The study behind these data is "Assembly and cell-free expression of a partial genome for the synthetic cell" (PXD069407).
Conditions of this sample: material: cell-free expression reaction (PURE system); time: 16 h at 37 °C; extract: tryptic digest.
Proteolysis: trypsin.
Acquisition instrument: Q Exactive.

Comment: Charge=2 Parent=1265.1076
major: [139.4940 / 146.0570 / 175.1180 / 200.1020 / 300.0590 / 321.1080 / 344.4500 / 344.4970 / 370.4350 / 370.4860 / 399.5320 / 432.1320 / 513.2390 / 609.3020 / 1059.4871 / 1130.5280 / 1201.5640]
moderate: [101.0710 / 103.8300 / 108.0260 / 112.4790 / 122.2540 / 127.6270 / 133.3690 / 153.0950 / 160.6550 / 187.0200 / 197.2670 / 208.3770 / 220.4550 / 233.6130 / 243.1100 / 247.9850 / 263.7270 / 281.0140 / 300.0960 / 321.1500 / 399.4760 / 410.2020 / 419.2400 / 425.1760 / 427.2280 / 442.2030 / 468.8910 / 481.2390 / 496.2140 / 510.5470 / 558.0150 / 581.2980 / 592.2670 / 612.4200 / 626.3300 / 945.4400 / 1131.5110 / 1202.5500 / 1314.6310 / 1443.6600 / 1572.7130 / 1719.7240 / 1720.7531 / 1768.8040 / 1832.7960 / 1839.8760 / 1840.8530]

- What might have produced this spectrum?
  AQQNAIALM[Oxidation]EEIAANFSYEMIR
P(correct): 0.99
Could also be: nothing close

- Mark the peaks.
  {"b(5)": 513.2390, "y(10)": 1201.5640, "y(9)": 1130.5280, "y(1)": 175.1180, "b(6)-NH3": 609.3020, "y(8)": 1059.4871, "b(2)": 200.1020, "imm. Q": 101.0710, "b(5)-NH3": 496.2140, "b(4)": 442.2030, "b(4)-NH3": 425.1760, "y(13)": 1572.7130, "y(3)": 419.2400, "y(11)": 1314.6310, "y(7)": 945.4400, "QNAI internal": 427.2280, "b(6)": 626.3300, "y(16)-CH4SO": 1839.8760, "y(12)": 1443.6600}

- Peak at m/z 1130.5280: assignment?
  The signal at m/z 1130.5280 is annotated y(9): the last 9 residues (ANFSYEMIR), charge 1+.